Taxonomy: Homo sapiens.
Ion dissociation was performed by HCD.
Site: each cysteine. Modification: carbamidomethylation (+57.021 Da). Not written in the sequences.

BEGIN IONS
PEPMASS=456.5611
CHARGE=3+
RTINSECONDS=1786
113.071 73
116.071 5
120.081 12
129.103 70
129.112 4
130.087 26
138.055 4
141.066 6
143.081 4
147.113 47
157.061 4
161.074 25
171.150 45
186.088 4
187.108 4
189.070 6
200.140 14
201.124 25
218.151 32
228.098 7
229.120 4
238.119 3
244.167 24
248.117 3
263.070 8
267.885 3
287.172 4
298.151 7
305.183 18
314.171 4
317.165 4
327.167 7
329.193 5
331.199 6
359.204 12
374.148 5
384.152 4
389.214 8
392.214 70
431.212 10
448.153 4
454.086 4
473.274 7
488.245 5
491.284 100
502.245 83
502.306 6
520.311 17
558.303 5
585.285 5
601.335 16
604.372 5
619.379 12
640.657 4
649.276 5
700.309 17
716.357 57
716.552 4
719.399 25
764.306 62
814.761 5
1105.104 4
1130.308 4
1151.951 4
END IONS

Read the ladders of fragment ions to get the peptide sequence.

Precursor record: m/z 456.5611 | charge 3+ | neutral mass 1366.661 Da.

Series: y; read from: C-terminus; start: water plus a proton (19.018):
y1 147.113: +128.095 = K
y2 218.151: +71.038 = A
y3 305.183: +87.032 = S
y4 392.214: +87.031 = S
y5 491.284: +99.070 = V
y6 604.372: +113.088 = L/I
y7 719.399: +115.027 = D
Final y -> MH+: 648.27 = residues left unassigned

b series, read from the N-terminus, starting from a proton (1.007):
b? 317.165: +316.158 = residues left unassigned
b? 431.212: +114.047 = a mass that would fit N, or G + G
b? 502.245: +71.033 = A
b? 649.276: +147.031 = M(+15.99)
b? 764.306: +115.030 = D

Together the steps give <gap 316.158><gap 114.047>AM[+15.9949]DLVSSAK, with each open stretch written as its mass. L = Leu or Ile.

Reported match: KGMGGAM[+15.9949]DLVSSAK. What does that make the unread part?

KGM weighs 316.157, for the gap of 316.158.
GG weighs 114.043, for the gap of 114.047.
Total: 1366.658 Da calculated, 1366.661 Da from the precursor.

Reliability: almost certain
Peaks accounted for: y1-H2O+ (129.103); y1-NH3+ (130.087); y1+ (147.113); internal GM-CO (161.074); internal GGA (186.088); internal VS (187.108); internal GM (189.070); y2-H2O+ (200.140); y2-NH3+ (201.124); y2+ (218.151); internal DL (229.120); internal M[+15.9949]D (263.070); y3-H2O+ (287.172); y3+ (305.183); b3+ (317.165); b8-NH3++ (374.148); y4+ (392.214); b5+ (431.212); y5-H2O+ (473.274); y5+ (491.284); b6+ (502.245); b7-CH4SO+ (585.285); y6+ (604.372); b7+ (649.276); b8-CH4SO+ (700.309); y7+ (719.399); b8+ (764.306)